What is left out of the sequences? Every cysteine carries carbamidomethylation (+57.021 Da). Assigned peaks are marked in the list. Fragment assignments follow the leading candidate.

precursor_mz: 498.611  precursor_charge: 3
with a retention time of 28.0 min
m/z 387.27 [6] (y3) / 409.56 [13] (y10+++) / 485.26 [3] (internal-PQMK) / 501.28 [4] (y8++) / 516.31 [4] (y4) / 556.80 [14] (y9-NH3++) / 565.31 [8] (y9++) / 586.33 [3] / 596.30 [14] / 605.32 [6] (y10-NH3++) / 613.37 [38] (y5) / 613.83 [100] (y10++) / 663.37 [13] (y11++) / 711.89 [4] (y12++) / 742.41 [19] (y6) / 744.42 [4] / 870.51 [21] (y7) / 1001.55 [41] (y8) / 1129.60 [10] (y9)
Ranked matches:
- APVPQMKEPEVIR [99%]
Share of listed intensity explained: 94%; Bonds covered: 10 of 12; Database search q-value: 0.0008; Neutral mass: 1492.811 Da; Peptide ends: one end was not made by the enzyme; Order taken from the database: V11-R13

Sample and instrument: The specimen is from Arabidopsis thaliana. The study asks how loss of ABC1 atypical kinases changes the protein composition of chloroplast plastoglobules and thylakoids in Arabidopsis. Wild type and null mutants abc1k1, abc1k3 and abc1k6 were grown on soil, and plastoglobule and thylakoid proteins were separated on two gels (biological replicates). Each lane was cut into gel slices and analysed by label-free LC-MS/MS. Sample details: strain: Col-0; time: 2.5 weeks growth; medium: soil, 16 hour photoperiod. The digest was prepared with trypsin. The peptides were measured on Q Exactive.